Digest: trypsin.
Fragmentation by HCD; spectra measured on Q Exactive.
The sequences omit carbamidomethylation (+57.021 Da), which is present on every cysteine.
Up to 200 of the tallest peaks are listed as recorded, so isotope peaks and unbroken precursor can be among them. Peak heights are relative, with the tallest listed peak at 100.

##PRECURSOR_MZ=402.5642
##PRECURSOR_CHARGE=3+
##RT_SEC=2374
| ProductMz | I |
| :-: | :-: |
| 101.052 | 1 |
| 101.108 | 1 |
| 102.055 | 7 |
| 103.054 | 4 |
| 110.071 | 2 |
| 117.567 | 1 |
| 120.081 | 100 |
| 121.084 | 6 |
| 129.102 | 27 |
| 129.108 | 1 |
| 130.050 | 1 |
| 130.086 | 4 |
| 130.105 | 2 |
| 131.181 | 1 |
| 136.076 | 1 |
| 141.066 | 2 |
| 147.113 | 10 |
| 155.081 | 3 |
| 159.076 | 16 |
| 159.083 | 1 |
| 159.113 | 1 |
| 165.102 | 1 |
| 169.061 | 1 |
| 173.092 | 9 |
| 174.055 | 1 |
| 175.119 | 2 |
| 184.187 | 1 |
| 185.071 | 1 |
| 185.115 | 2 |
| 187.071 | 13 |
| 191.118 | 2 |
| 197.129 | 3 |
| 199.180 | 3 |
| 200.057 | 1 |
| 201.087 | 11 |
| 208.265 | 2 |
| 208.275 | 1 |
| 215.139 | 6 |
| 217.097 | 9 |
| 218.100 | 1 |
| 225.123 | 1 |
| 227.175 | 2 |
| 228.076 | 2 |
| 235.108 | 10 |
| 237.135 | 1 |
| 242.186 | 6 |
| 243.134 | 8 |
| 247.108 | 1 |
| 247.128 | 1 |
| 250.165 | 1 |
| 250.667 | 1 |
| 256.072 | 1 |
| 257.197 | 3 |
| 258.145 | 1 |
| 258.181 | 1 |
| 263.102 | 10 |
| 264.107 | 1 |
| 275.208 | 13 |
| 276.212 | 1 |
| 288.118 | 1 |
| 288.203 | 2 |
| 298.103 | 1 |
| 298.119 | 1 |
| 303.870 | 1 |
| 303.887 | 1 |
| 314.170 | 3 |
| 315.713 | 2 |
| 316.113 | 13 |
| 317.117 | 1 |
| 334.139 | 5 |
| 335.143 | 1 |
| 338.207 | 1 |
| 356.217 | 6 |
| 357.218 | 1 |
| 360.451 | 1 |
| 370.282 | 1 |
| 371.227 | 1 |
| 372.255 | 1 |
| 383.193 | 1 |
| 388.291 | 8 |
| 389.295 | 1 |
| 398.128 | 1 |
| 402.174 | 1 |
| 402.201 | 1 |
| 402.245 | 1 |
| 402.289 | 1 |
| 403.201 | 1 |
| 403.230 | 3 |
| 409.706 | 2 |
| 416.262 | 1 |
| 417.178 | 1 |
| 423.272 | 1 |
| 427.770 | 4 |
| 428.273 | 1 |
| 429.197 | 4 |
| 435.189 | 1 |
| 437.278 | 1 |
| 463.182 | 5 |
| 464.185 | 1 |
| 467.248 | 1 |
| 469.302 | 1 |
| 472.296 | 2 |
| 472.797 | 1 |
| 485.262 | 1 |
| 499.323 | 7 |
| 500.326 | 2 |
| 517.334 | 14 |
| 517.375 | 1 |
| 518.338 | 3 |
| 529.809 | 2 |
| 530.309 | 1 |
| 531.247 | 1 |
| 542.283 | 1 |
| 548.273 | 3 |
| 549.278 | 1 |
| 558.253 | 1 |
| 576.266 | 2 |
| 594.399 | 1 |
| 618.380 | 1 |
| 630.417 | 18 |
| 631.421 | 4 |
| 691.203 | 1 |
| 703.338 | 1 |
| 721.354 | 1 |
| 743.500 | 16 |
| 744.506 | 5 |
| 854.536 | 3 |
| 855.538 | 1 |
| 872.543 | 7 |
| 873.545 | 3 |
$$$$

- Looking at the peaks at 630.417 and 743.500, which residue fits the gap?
  That is a gap of 113.083, so it matches leucine or isoleucine (L/I) (residue mass 113.084).

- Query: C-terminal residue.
  Lysine, i.e. K.

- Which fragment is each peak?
  147.113: y(1) +K
275.208: y(2) +K
388.291: y(3) +I
517.334: y(4) +E
630.417: y(5) +L
315.713: y(5)²⁺
743.500: y(6) +L
372.255: y(6)²⁺
872.543: y(7) +E
472.296: y(8)²⁺ +A
529.809: y(9)²⁺ +D
263.102: b(2) +FD
334.139: b(3) +A
463.182: b(4) +E
576.266: b(5) +L
129.102: y(1)-H2O
130.086: y(1)-NH3
257.197: y(2)-H2O
258.181: y(2)-NH3
370.282: y(3)-H2O
499.323: y(4)-H2O
250.165: y(4)-H2O²⁺
854.536: y(7)-H2O
427.770: y(7)-H2O²⁺
558.253: b(5)-H2O
235.108: a(2)
435.189: a(4)
548.273: a(5)
159.076: int DA-CO
173.092: int AE-CO
187.071: int DA
199.180: int LL-CO
201.087: int AE
215.139: int EL-CO
225.123: int EL-H2O
227.175: int LL
242.186: int IK
243.134: int EL
298.103: int DAE-H2O
314.170: int AEL
316.113: int DAE
338.207: int ELL-H2O
356.217: int ELL
371.227: int EIK
429.197: int DAEL
469.302: int LLEI
485.262: int ELLE
101.108: Imm-K
102.055: Imm-E
120.081: Imm-F
121.084: Imm-F 13C
250.667: y(4)-H2O²⁺ 13C
264.107: b(2) 13C
276.212: y(2) 13C
317.117: int DAE 13C
335.143: b(3) 13C
357.218: int ELL 13C
389.295: y(3) 13C
428.273: y(7)-H2O²⁺ 13C
464.185: b(4) 13C
472.797: y(8)²⁺ 13C
500.326: y(4)-H2O 13C
518.338: y(4) 13C
530.309: y(9)²⁺ 13C
549.278: a(5) 13C
631.421: y(5) 13C
744.506: y(6) 13C
855.538: y(7)-H2O 13C
873.545: y(7) 13C

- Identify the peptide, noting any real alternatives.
  FDAELLEIKK - 99%

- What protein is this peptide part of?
  RWD domain-containing protein 1 (RWDD1, Q9H446), residues 158 to 167.

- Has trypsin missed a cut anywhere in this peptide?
  n = 1; after K9.